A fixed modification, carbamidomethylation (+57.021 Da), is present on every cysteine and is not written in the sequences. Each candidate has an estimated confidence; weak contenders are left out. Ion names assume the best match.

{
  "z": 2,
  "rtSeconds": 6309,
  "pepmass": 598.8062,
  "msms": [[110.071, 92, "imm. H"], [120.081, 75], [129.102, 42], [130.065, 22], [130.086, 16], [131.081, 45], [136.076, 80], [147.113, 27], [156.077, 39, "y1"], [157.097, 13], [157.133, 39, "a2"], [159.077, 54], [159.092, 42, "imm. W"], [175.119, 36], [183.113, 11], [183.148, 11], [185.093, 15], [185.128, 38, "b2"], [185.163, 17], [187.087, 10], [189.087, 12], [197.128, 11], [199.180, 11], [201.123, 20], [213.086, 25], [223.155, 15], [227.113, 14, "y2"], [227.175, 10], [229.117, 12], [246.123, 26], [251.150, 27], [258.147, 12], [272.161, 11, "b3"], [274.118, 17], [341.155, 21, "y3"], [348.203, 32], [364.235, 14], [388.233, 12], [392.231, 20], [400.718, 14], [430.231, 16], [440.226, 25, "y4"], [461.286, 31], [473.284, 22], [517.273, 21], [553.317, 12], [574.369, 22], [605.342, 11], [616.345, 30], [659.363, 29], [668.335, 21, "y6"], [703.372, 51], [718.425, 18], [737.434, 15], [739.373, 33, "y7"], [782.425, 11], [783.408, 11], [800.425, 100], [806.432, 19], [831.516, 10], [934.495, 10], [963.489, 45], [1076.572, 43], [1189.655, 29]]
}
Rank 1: IASWADIVNAH
Certainty: confident, 99%
Calculated mass: 1195.5986 Da | Precursor error: -0.6 ppm | Bond coverage: 8 of 10 | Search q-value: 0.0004 | Protein: Uridine 5'-monophosphate synthase (Umps, P13439) | Cleavage: one end was not made by the enzyme

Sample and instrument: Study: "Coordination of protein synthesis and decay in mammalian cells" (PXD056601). Sample: Mus musculus. The peptides come from proteins digested with trypsin. How were the spectra acquired? On Orbitrap Exploris 480, using HCD.